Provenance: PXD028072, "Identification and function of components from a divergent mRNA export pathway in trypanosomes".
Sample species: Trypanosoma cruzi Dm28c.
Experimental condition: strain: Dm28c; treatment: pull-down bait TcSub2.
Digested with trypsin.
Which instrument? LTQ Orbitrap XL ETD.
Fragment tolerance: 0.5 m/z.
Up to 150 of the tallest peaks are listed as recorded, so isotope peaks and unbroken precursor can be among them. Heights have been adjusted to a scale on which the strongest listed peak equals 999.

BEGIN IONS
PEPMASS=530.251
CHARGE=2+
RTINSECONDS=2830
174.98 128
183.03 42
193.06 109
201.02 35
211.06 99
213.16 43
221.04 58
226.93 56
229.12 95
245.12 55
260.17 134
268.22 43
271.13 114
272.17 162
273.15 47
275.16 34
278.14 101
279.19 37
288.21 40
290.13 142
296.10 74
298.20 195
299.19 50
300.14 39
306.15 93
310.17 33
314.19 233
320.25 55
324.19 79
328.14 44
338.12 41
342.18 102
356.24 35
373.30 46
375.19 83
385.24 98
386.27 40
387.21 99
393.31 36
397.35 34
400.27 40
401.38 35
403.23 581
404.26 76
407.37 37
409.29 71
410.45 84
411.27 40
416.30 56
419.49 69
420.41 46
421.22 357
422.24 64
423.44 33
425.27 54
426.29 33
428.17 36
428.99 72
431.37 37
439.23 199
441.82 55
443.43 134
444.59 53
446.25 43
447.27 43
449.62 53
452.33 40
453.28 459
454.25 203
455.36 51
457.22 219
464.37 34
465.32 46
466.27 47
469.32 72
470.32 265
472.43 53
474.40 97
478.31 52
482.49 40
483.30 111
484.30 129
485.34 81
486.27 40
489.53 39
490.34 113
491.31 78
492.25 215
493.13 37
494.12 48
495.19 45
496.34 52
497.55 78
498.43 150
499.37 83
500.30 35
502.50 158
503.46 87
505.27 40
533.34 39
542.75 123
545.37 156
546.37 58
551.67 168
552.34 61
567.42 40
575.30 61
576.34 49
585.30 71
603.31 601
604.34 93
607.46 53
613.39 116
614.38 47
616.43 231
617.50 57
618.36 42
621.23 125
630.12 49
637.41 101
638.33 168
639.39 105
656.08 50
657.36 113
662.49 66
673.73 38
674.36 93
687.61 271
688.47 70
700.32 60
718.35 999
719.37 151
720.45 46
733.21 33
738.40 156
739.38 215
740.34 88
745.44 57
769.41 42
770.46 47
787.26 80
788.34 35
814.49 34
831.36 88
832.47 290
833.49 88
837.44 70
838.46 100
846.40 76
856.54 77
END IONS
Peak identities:
ion	m/z
y1	174.98
y2	290.13
y3	403.23
y5	603.31
y6	718.35
y7	831.36
b2	229.12
b3	342.18
b4	457.22
b6	657.36
b7	770.46
y2-H2O	272.17
y3-H2O	385.24
y5-H2O	585.30
y6-H2O	700.32
b2-H2O	211.06
b3-H2O	324.19
b4-H2O	439.23
a3	314.19
y3 13C	404.26
y5 13C	604.34
y6 13C	719.37
First choice: (ac)-EGLDAELDR (80%) or something else (20%)
Precursor neutral mass: 1058.487 Da